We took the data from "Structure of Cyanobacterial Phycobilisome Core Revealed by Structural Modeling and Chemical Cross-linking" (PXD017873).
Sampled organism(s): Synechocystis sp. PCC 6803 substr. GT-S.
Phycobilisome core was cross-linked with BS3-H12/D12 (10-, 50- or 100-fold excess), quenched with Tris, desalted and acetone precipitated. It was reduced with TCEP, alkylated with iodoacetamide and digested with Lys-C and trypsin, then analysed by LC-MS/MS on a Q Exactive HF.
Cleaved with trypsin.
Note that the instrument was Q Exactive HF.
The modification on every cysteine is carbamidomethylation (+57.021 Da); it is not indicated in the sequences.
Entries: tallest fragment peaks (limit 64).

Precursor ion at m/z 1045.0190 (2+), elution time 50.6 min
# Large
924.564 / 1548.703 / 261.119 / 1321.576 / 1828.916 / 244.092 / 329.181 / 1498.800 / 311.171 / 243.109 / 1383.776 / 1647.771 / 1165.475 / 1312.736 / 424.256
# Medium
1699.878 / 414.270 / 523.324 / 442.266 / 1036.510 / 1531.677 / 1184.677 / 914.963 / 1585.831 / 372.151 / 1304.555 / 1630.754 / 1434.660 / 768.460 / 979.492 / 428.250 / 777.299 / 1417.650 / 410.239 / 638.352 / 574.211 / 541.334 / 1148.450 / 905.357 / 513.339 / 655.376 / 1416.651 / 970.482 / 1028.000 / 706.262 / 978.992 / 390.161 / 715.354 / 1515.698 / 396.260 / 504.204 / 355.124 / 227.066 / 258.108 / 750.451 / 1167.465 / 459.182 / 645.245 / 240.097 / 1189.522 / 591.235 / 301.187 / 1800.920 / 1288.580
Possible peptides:
#1 LGGTIVNIRPYQADSNEQN, probability 99%
PTMs: none
Chemical formula: C88H141N27O32
Calculated mass: 2088.0236 Da
Explained intensity: 92%
Cleavages seen: 14 of 18
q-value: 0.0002
Protein match: Phycobilisome 8.9 kDa linker polypeptide, phycocyanin-associated, rod (cpcD, P73202)
Species: Synechocystis sp.
Precursor neutral mass: 2088.023 Da
Stretches of unproven order: L1-T4, P10-Y11
Ions assigned:
internal-EQ-H2O 240.097
y2-H2O 243.109
y2-NH3 244.092
internal-EQ 258.108
y2 261.119
a4 301.187
b4-H2O 311.171
b4 329.181
y3-H2O 372.151
y3 390.161
a5 414.270
b5-H2O 424.256
internal-TIVN 428.250
b5 442.266
internal-SNEQ 459.182
y4 504.204
a6 513.339
b6-H2O 523.324
b6 541.334
y5-NH3 574.211
y5 591.235
b7-NH3 638.352
b7 655.376
y6 706.262
b8-H2O 750.451
b8 768.460
y7 777.299
y8 905.357
b17++ 914.963
b9 924.564
b18-NH3++ 970.482
b18++ 978.992
b18++ isotope 979.492
precursor-NH3++ 1036.510
y10-NH3 1148.450
y10 1165.475
b11 1184.677
y11-NH3 1304.555
b12 1312.736
y11 1321.576
b13 1383.776
y12-H2O 1416.651
y12-H2O isotope 1417.650
y12 1434.660
b14 1498.800
y13-NH3 1531.677
y13 1548.703
b15 1585.831
y14-NH3 1630.754
y14 1647.771
b16 1699.878
a17 1800.920
b17 1828.916